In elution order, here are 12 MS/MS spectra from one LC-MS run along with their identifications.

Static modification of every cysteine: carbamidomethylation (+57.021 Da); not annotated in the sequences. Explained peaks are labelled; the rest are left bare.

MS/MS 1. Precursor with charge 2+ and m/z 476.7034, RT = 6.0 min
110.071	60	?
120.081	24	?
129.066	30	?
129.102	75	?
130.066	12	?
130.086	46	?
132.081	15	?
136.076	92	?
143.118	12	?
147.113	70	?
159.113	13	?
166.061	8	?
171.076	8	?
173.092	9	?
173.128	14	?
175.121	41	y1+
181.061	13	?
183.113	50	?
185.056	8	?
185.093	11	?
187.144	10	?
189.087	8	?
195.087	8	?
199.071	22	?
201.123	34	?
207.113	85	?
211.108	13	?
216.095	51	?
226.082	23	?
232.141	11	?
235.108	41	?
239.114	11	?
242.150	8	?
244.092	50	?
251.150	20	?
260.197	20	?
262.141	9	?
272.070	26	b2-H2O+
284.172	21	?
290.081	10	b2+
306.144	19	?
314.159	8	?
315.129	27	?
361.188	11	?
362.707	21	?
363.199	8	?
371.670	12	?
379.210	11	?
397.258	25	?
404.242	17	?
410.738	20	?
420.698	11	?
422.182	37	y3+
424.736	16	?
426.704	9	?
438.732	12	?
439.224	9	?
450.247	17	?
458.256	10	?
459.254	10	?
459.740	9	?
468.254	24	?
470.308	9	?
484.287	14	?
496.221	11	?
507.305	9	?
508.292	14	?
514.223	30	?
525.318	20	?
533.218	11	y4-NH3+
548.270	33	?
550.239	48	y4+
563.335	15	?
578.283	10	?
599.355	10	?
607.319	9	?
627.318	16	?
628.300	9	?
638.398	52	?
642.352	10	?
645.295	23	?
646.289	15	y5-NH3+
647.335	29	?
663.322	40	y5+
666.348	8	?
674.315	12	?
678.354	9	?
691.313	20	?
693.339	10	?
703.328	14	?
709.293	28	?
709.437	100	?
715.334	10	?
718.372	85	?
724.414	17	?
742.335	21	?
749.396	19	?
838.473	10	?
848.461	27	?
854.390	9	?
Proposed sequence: ECLQSCR
Confidence: very likely
Modifications: only the fixed ones
Cleavages seen: 4 of 6
Apparently also in the isolation window: NEALQHIK, 2+, precursor 476.76. Ions: 147.113 -> y1+, 244.092 -> b2+, 260.197 -> y2+, 315.129 -> b3+, 397.258 -> y3+, 525.318 -> y4+, 638.398 -> y5+, 709.437 -> y6+, 838.473 -> y7+

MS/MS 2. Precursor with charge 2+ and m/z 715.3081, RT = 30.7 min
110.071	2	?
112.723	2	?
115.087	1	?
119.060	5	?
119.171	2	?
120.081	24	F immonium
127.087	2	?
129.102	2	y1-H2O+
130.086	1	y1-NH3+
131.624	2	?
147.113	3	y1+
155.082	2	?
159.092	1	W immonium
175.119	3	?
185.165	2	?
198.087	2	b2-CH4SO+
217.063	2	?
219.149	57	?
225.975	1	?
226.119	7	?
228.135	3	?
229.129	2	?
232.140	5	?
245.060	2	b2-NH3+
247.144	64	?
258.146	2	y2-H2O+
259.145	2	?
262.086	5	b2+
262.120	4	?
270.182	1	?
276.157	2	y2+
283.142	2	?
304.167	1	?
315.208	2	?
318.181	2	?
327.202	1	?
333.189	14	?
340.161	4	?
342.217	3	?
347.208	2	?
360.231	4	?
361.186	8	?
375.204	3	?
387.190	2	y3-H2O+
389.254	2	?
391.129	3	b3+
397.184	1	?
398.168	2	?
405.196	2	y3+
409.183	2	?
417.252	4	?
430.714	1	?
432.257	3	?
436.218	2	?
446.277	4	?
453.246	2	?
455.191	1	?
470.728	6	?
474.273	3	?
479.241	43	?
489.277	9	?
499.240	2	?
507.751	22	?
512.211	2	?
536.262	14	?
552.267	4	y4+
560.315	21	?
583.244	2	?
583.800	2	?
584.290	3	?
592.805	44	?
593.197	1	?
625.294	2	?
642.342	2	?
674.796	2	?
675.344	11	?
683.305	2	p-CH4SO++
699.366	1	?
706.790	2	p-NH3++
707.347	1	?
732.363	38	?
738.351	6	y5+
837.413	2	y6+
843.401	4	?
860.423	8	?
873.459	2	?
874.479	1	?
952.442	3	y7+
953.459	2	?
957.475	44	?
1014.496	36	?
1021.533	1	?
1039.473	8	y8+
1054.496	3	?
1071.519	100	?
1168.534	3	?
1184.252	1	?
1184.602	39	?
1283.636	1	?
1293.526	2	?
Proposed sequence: M[+15.9949]NESDVWFEEK
Confidence: very likely
Modifications: oxidation on M1
Cleavages seen: 9 of 10
Apparently also in the isolation window: FVIGGPQGDAGVTGR, 2+, precursor 715.87. Ions: 175.119 -> y1+, 232.140 -> y2+, 247.144 -> b2+, 333.189 -> y3+, 360.231 -> b3+, 417.252 -> b4+, 432.257 -> y4+, 474.273 -> b5+, 489.277 -> y5+, 560.315 -> y6+, 675.344 -> y7+, 732.363 -> y8+, 860.423 -> y9+, 957.475 -> y10+, 1014.496 -> y11+, 1071.519 -> y12+, 1184.602 -> y13+

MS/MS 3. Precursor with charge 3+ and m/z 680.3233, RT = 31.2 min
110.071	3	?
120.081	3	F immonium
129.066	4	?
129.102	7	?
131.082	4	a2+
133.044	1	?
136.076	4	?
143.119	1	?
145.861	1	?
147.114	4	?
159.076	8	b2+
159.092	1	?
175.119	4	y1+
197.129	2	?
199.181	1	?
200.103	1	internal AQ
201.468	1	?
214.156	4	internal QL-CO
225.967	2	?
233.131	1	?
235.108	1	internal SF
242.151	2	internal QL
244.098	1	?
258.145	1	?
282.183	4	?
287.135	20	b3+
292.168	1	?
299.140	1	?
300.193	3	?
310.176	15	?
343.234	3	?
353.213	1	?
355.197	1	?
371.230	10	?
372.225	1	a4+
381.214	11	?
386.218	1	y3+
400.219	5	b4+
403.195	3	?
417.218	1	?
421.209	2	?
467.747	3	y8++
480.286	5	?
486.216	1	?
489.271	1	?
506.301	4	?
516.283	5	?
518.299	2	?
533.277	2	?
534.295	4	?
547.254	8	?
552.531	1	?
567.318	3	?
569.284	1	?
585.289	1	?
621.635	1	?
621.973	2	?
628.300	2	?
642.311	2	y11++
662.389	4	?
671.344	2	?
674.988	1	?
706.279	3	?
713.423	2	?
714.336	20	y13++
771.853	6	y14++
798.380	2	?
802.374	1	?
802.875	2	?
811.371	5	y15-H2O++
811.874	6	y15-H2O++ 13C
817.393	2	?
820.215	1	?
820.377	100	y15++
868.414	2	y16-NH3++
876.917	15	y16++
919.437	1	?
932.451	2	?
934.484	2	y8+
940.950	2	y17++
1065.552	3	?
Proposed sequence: SAQLPDGSFSDASSFRPNR
Confidence: near certain
Modifications: none
Cleavages seen: 9 of 18

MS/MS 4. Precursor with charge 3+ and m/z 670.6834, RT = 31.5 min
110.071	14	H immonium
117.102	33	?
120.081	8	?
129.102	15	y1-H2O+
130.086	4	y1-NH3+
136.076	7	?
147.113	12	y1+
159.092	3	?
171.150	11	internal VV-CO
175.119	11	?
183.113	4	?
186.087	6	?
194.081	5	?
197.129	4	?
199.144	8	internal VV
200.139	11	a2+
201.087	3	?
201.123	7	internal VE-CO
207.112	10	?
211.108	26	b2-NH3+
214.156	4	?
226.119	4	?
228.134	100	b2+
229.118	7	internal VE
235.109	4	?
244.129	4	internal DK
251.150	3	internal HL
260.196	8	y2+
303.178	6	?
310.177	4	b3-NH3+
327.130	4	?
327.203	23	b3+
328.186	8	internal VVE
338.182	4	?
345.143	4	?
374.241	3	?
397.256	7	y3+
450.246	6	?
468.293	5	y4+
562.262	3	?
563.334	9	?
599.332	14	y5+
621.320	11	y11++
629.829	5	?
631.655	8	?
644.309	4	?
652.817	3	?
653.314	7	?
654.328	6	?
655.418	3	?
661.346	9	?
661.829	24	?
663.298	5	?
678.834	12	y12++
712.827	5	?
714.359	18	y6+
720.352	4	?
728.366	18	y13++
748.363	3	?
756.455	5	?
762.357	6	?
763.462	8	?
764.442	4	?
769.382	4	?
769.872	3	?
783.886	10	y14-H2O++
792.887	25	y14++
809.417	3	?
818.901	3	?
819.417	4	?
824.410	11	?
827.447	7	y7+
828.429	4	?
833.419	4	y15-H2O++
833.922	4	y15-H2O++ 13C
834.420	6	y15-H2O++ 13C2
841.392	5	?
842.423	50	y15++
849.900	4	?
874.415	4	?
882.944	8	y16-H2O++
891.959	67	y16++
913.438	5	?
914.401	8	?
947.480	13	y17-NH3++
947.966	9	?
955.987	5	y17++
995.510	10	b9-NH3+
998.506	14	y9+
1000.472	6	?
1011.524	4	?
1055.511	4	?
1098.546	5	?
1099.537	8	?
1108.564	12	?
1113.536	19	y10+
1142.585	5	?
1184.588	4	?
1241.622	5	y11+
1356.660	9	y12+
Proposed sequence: VQVVEVDKDGNIDMAHLK
Confidence: near certain
Modifications: none
Cleavages seen: 16 of 17

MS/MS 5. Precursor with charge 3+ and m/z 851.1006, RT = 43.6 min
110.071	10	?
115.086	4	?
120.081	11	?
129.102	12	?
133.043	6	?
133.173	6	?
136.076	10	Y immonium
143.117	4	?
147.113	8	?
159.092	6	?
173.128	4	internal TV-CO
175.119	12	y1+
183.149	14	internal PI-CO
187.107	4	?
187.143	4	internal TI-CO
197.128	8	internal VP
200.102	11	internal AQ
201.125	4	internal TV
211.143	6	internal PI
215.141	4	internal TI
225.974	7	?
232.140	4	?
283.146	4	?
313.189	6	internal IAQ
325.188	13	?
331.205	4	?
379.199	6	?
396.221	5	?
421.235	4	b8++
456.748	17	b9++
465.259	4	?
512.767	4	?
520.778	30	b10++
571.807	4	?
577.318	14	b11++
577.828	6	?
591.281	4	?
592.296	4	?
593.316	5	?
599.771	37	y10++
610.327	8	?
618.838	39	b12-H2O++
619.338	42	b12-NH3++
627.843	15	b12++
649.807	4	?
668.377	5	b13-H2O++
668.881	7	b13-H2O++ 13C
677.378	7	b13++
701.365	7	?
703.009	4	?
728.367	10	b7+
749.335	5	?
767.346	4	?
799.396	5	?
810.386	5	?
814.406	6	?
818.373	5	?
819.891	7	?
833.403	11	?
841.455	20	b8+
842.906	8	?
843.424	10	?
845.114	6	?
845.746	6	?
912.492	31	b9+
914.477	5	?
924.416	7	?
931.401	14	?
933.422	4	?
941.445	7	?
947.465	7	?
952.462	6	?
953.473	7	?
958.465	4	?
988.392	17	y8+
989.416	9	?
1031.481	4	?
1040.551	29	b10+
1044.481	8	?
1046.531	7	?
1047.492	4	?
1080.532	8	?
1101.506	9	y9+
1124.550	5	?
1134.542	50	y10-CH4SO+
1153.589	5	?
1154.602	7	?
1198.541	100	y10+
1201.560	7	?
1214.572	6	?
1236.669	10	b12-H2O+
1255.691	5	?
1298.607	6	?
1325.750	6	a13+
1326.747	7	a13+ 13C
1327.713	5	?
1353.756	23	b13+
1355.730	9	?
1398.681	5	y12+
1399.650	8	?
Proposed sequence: RPGQSTTIAQITVPIGTSEEYM[+15.9949]R
Confidence: very likely
Modifications: oxidation on M22
Cleavages seen: 10 of 22

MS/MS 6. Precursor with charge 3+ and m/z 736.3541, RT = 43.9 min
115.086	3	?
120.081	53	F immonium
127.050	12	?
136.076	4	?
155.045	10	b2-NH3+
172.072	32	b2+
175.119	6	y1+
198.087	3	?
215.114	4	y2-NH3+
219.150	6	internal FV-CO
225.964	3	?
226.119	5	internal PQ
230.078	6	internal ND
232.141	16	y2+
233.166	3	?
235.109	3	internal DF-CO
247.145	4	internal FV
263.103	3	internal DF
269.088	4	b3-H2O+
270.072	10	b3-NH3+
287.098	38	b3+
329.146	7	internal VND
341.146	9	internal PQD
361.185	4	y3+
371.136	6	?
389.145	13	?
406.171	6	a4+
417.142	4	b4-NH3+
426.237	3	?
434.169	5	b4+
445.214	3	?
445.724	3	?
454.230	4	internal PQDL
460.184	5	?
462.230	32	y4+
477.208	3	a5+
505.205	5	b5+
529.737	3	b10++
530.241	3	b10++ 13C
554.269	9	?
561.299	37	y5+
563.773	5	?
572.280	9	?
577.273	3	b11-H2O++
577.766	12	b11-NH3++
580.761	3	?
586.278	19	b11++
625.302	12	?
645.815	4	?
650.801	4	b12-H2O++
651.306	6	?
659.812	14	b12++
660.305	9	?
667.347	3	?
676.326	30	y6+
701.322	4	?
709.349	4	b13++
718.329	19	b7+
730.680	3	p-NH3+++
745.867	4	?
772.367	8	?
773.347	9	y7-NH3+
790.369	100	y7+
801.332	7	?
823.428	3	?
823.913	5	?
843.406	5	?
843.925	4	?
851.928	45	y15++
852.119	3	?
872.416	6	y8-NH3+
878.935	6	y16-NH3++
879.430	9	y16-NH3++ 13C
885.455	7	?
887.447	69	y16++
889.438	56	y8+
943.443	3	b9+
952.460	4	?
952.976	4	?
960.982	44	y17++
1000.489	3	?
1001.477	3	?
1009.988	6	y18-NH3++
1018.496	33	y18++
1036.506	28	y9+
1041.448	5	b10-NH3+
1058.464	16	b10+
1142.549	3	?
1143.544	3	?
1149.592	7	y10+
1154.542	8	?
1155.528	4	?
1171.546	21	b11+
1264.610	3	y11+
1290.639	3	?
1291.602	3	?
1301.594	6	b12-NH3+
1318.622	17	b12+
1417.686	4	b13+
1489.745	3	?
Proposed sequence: GNDFAGRPQDLFVNDVTEGR
Confidence: near certain
Modifications: none
Cleavages seen: 16 of 19

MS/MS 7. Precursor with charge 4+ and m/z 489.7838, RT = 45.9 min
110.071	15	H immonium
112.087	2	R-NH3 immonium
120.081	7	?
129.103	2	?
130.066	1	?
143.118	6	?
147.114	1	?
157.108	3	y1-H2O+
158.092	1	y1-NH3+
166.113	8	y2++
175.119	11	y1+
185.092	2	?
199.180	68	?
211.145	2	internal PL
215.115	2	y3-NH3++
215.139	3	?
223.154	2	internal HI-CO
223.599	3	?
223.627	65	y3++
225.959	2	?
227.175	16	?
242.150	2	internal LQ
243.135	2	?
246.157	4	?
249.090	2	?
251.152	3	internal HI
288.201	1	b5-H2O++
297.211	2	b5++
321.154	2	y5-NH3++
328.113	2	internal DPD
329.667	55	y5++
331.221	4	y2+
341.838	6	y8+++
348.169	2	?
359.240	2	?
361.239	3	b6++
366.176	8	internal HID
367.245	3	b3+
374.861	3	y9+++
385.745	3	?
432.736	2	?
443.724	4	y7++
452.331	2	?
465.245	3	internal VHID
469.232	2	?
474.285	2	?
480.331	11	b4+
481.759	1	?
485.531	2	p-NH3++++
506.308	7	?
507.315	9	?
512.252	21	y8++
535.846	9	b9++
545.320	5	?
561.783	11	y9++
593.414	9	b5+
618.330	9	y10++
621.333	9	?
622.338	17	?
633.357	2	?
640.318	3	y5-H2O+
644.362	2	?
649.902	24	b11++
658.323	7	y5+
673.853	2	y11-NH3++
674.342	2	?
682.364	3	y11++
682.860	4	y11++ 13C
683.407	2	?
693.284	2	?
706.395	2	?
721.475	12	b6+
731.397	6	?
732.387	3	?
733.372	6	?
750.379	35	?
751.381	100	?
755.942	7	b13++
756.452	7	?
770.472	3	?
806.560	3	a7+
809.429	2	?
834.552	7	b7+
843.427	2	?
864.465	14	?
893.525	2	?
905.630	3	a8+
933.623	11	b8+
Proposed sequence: RPLILQLVHIDPDDRR
Confidence: near certain
Modifications: none
Cleavages seen: 11 of 15
Apparently also in the isolation window: LIEDFLAR, 2+, precursor 488.78. Ions: 227.175 -> b2+, 246.157 -> y2+, 359.240 -> y3+, 506.308 -> y4+, 621.333 -> y5+, 731.397 -> b6+, 750.379 -> y6+

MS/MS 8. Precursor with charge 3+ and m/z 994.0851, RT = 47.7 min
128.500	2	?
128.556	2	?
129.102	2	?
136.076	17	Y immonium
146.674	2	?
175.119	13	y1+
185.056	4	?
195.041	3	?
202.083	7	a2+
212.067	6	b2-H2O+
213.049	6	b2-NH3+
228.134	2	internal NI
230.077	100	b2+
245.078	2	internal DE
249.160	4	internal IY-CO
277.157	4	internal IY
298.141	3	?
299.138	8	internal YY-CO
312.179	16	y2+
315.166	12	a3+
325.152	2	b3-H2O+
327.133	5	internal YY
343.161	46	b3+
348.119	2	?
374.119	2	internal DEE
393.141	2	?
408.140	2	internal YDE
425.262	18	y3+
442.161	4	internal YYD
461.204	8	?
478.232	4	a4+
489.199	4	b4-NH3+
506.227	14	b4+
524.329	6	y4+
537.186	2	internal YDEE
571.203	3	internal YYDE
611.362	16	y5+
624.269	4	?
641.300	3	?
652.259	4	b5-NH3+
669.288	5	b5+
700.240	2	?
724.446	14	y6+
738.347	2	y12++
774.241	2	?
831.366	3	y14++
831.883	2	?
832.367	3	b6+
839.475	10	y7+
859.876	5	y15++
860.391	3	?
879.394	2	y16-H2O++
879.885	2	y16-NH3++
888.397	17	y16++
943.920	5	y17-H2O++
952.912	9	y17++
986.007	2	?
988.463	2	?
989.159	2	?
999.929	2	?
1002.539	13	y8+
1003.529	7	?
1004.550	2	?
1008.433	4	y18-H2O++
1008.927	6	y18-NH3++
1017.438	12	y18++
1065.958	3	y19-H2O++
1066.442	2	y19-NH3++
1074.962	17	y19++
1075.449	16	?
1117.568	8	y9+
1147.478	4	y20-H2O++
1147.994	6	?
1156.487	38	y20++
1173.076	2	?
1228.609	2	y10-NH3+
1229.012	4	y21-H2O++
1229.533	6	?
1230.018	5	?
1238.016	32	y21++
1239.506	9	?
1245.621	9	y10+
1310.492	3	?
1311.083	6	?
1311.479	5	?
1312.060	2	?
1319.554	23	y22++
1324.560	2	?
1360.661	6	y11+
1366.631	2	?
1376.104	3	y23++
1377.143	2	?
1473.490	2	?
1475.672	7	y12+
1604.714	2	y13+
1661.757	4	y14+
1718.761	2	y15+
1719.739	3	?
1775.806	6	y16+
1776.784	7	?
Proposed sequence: DNIYYYDEEGGGEDDQDYDLSVLHR
Confidence: near certain
Modifications: none
Cleavages seen: 23 of 24

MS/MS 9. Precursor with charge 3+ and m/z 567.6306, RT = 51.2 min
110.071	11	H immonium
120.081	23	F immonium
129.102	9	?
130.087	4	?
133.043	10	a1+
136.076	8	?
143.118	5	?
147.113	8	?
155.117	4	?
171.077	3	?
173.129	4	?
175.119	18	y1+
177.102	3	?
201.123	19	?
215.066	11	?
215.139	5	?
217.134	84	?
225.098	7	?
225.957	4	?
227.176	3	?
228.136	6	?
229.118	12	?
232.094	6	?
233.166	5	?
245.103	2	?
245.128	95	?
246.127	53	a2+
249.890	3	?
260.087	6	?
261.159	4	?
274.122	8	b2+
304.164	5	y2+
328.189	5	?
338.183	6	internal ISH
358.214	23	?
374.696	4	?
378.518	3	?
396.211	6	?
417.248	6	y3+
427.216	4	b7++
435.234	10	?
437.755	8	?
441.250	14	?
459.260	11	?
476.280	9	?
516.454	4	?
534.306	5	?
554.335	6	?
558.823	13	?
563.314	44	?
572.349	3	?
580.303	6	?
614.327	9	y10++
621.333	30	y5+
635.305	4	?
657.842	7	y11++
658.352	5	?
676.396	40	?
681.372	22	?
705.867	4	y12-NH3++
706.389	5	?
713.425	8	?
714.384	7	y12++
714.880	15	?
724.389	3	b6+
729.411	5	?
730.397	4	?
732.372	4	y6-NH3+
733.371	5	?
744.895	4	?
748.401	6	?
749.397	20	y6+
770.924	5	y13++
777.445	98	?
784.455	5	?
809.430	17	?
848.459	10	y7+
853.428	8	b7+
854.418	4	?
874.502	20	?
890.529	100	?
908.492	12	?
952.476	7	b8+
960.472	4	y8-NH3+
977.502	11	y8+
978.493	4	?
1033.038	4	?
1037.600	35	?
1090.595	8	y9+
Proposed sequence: CLISHLEVQGFIER
Confidence: near certain
Modifications: only the fixed ones
Cleavages seen: 12 of 13

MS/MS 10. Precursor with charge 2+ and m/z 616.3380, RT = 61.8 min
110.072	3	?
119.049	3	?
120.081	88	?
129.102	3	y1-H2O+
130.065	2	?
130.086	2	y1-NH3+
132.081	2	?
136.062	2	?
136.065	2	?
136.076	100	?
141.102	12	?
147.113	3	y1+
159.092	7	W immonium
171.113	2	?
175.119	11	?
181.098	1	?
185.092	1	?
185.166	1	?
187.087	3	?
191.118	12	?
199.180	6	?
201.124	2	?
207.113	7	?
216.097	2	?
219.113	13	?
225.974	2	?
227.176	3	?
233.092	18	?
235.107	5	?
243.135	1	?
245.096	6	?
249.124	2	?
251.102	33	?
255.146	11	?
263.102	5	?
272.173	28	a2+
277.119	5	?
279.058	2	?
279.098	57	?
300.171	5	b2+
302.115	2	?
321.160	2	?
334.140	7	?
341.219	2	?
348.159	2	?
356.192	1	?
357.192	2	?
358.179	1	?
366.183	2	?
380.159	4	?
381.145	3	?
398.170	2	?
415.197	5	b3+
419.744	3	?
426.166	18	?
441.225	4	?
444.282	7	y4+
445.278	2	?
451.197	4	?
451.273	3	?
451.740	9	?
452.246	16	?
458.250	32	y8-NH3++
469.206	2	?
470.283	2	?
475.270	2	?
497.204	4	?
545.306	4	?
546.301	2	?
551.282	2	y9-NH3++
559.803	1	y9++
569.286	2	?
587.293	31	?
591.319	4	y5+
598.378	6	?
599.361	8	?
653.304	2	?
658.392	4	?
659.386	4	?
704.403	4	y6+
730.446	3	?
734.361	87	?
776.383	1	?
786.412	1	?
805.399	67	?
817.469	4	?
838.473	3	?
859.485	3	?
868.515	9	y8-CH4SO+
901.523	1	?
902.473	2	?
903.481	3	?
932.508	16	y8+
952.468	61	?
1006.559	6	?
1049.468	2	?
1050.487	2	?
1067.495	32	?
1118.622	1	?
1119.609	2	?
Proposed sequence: LWDLLM[+15.9949]PTVK
Confidence: very likely
Modifications: oxidation on M6
Cleavages seen: 7 of 9
Apparently also in the isolation window: ILFEITAGALGK, 2+, precursor 616.87. Ions: 227.176 -> b2+, 445.278 -> y5+, 730.446 -> y8+, 859.485 -> y9+, 1006.559 -> y10+

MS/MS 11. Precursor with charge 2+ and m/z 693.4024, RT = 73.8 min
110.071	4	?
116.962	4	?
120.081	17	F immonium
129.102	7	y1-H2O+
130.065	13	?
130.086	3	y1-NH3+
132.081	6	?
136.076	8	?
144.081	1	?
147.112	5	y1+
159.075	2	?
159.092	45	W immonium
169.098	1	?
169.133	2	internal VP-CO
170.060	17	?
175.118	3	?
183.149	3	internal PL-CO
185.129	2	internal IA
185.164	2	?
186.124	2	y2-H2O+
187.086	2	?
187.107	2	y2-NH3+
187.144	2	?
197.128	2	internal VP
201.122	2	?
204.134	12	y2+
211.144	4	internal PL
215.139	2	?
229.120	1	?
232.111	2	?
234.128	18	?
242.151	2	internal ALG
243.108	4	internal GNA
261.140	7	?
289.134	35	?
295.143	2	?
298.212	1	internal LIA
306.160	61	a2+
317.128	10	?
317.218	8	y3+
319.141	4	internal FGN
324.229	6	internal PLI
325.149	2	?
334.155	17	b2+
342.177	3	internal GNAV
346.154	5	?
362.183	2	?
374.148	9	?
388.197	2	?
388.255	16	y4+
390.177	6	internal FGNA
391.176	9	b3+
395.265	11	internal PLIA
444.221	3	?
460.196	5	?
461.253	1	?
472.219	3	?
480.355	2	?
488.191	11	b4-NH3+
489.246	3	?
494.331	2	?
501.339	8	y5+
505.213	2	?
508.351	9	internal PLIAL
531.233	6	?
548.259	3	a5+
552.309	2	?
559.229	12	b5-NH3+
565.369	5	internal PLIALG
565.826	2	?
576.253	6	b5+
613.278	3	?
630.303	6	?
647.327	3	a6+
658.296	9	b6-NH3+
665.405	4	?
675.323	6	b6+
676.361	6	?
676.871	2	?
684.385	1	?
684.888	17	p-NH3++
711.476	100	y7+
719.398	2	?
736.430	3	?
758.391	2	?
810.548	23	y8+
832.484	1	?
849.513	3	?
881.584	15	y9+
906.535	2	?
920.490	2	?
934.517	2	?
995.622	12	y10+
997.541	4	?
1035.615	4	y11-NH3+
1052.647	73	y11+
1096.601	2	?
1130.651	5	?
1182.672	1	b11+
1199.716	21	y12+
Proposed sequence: WFGNAVPLIALGK
Confidence: near certain
Modifications: none
Cleavages seen: 11 of 12

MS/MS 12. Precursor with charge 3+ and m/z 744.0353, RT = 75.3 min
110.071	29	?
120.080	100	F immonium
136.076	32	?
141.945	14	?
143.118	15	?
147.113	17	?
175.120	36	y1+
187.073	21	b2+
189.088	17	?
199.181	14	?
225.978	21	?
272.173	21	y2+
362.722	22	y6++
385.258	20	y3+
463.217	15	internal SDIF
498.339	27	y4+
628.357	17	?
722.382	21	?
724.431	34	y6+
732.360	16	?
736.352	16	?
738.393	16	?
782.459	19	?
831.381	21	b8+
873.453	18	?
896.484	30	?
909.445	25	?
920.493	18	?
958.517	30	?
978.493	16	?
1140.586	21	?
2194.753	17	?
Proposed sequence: ADTDLSDIFIDENGPELLPR
Confidence: very likely
Modifications: none
Cleavages seen: 7 of 19

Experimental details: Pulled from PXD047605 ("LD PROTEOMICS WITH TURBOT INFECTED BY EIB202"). Source species: Scophthalmus maximus. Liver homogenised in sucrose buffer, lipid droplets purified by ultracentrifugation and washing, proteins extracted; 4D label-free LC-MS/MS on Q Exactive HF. For digestion, trypsin was used. Measured on Q Exactive HF (HCD).